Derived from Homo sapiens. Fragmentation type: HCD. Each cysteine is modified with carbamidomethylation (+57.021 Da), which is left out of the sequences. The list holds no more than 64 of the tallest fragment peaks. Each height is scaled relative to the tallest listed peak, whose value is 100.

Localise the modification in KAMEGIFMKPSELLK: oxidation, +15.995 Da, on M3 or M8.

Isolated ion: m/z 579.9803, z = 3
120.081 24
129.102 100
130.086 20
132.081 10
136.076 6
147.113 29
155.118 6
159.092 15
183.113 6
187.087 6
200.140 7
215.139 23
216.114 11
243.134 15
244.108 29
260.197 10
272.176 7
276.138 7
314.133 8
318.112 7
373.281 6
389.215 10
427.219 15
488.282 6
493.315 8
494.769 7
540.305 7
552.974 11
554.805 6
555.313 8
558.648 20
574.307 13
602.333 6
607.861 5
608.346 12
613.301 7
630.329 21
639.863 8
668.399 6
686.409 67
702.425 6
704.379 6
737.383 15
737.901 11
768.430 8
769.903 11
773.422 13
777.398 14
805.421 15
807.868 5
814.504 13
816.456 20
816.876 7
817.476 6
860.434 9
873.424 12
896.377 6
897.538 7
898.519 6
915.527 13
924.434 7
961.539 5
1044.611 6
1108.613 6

A fit to b6 at 630.329, y11++ at 639.863 and b7 at 777.398 is obtained with M8 and not with M3. It sits on M8: KAMEGIFM(+15.99)KPSELLK.

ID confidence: 99%
Peak assignments: 120.081 [imm F] | 129.102 [y1-H2O] | 130.086 [y1-NH3] | 147.113 [y1] | 183.113 [b2-NH3] | 200.140 [b2] | 260.197 [y2] | 314.133 [internal PSE] | 318.112 [internal MEG] | 373.281 [y3] | 427.219 [internal PSEL] | 540.305 [internal PSELL] | 554.805 [y9++] | 558.648 [prec-CH4SO+++] | 574.307 [prec-NH3+++] | 602.333 [a6] | 607.861 [y11-CH4SO++] | 613.301 [b6-NH3] | 630.329 [b6] | 639.863 [y11++] | 668.399 [y6-H2O] | 686.409 [y6] | 704.379 [y12++] | 737.901 [y13-CH4SO++] | 769.903 [y13++] | 773.422 [y14-CH4SO++] | 777.398 [b7] | 805.421 [y14++] | 814.504 [y7] | 860.434 [b8-CH4SO] | 897.538 [y8-CH4SO] | 924.434 [b8] | 961.539 [y8] | 1044.611 [y9-CH4SO] | 1108.613 [y9]